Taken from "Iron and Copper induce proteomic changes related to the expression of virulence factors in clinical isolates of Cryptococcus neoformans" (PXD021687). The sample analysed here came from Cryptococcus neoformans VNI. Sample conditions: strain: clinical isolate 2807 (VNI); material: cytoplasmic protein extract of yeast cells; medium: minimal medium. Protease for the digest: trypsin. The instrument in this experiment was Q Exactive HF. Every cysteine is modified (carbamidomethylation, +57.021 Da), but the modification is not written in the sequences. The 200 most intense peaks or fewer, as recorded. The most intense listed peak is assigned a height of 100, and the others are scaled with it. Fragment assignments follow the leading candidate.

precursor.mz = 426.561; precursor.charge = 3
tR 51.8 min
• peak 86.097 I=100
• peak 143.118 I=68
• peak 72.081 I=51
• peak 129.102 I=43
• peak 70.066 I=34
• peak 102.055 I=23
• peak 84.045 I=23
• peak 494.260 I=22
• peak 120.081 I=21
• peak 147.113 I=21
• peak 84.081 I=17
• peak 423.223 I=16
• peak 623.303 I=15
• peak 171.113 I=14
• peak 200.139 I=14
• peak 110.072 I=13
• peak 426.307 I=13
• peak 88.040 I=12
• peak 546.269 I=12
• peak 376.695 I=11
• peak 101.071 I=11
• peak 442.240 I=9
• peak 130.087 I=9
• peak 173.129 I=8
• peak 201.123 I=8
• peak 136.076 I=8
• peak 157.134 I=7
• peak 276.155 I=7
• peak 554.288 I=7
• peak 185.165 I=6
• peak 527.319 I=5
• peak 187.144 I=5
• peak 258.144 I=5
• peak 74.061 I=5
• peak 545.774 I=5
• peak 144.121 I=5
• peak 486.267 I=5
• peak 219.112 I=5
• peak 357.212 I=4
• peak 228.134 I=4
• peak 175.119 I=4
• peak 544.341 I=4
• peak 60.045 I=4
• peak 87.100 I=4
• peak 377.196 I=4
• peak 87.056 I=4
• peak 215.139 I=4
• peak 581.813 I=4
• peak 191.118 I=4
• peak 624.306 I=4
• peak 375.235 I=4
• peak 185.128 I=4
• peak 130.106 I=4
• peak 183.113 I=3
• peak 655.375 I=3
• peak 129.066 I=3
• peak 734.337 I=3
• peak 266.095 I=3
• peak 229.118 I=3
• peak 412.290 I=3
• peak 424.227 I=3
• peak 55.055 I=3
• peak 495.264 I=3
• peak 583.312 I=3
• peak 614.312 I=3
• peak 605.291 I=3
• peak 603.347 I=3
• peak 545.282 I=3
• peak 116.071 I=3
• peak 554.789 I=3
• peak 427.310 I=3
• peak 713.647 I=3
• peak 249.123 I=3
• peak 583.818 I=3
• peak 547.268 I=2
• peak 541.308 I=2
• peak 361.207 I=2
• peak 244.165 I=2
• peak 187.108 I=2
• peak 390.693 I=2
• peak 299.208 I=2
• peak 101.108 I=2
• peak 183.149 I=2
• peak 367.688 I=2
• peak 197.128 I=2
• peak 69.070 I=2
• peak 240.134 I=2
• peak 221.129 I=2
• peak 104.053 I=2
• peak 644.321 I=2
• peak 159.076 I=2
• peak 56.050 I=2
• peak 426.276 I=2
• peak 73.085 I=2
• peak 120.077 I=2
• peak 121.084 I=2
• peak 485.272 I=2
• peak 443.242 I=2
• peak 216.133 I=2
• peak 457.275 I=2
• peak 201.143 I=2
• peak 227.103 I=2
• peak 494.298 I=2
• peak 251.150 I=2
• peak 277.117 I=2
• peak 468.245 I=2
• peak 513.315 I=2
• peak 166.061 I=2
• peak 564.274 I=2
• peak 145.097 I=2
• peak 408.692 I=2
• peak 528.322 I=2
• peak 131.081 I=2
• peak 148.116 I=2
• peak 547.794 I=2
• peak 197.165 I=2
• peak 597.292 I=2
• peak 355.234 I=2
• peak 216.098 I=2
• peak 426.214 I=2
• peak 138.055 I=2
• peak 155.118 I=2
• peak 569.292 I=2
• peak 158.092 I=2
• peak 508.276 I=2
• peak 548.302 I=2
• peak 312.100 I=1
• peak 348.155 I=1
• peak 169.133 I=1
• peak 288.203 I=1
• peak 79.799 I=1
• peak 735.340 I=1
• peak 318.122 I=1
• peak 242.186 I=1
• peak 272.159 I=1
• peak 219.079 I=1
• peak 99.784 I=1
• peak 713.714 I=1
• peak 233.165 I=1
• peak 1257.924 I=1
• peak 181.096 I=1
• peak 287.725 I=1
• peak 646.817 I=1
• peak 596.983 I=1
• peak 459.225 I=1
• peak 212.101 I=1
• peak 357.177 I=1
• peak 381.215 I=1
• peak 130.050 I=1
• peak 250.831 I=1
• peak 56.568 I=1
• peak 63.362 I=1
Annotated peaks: L/I immonium at 86.097, a(2) at 143.118, y(1)-H2O at 129.102, E immonium at 102.055, E-H2O immonium at 84.045, y(4) at 494.260, F immonium at 120.081, y(1) at 147.113, K-NH3 immonium at 84.081, y(3) at 423.223, y(5) at 623.303, b(2) at 171.113, D immonium at 88.040, Q immonium at 101.071, y(1)-NH3 at 130.087, int. ID-CO at 201.123, y(2) at 276.155, y(9)^2 at 554.288, b(5) at 527.319, y(2)-H2O at 258.144, y(1)^2 at 74.061, y(9)-NH3^2 at 545.774, a(2) iso1 at 144.121, int. AF at 219.112, int. KID at 357.212, L/I immonium iso1 at 87.100, int. AF-CO at 191.118, y(5) iso1 at 624.306, y(1)-H2O iso1 at 130.106, b(6) at 655.375, y(6)-NH3 at 734.337, int. ID at 229.118, b(4) at 412.290, y(3) iso1 at 424.227, y(4) iso1 at 495.264, y(5)-H2O at 605.291, y(9)-H2O^2 at 545.282, y(9)^2 iso1 at 554.789, int. FE-CO at 249.123, b(3) at 299.208, K immonium at 101.108, F immonium iso1 at 121.084, int. KIDQ at 485.272, int. FE at 277.117, b(5) iso1 at 528.322, y(1) iso1 at 148.116, int. EAF at 348.155, y(6)-NH3 iso1 at 735.340, int. LK at 242.186, int. IDQ at 357.177
Proposed sequence: GLKIDQEAFEK - 99%
Monoisotopic mass: 1276.6663 Da
Cleavages seen: 9 of 10
Protein: Alanine--tRNA ligase (ALA1, J9VWG2)
Protein's organism: Cryptococcus neoformans
Residues the ladder does not order: G1-L2